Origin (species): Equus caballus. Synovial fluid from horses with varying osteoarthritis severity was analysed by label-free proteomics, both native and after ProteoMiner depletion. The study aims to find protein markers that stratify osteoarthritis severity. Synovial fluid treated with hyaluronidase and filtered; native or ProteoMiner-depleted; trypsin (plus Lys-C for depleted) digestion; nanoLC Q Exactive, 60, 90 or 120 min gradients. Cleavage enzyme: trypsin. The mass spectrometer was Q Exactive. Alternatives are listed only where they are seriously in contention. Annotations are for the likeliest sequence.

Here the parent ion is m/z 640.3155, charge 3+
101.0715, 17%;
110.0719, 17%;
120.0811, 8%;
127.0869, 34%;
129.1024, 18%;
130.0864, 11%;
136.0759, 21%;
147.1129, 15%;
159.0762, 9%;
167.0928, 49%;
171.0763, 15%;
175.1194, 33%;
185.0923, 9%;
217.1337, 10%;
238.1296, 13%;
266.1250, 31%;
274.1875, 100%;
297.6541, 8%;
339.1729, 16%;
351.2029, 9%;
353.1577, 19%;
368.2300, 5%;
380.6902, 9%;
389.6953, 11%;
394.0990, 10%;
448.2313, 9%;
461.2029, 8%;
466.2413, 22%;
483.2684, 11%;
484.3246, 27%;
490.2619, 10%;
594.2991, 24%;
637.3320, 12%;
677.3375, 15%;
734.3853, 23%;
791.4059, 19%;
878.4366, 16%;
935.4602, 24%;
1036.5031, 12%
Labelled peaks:
101.0715	imm. Q
110.0719	imm. H
120.0811	imm. F
159.0762	AS internal
167.0928	a1
175.1194	y1
238.1296	a2
266.1250	b2
274.1875	y2
297.6541	b5^2+
339.1729	b6-18^2+
353.1577	b3
389.6953	b7-18^2+
448.2313	b4-18
461.2029	PFTD internal
466.2413	b4
490.2619	y4
594.2991	b5
637.3320	y5
677.3375	b6-18
734.3853	y6
791.4059	y7
878.4366	y8
935.4602	y9
1036.5031	y10
Best candidate: (+57.02)-HASLQTTSTGSGPFTDVR (prob. 65%); H(+57.02)ASLQTTSTGSGPFTDVR (prob. 10%)
Observed mass: 1917.925 Da